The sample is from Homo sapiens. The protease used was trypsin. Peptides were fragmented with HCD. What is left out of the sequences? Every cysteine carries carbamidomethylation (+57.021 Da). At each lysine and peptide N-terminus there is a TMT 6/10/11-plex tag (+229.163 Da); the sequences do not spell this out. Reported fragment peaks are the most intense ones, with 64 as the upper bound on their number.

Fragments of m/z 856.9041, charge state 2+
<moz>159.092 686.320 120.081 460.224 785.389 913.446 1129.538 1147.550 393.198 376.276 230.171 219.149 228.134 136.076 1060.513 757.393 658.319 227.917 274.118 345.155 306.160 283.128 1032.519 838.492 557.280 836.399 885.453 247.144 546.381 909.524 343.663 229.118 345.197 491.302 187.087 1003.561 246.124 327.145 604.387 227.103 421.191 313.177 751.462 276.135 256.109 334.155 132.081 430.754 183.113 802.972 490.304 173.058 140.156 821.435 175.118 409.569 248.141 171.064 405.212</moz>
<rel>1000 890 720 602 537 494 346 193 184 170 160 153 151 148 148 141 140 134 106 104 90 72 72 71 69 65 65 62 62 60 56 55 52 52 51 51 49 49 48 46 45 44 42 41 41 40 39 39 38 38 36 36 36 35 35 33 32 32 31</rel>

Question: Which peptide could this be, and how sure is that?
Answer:
* DDPEVQFSWFVD: 99%

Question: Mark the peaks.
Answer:
345.197: b1
460.224: b2
557.280: b3
686.320: b4
785.389: b5
913.446: b6
1060.513: b7
1147.550: b8
1129.538: b8-H2O
757.393: a5
885.453: a6
1032.519: a7
219.149: int FV-CO
227.103: int PE
228.134: int VQ
229.118: int EV
246.124: int SW-CO
247.144: int FV
248.141: int QF-CO
256.109: int SW-H2O
274.118: int SW
276.135: int QF
306.160: int WF-CO
334.155: int WF
421.191: int FSW
120.081: imm F
159.092: imm W
230.171: cleaved tag

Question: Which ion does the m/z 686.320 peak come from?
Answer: m/z 686.320 is identified as b4, representing the first 4 residues (DDPE), charge 1+.

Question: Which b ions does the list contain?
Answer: b1, b2, b3, b4, b5, b6, b7 and b8.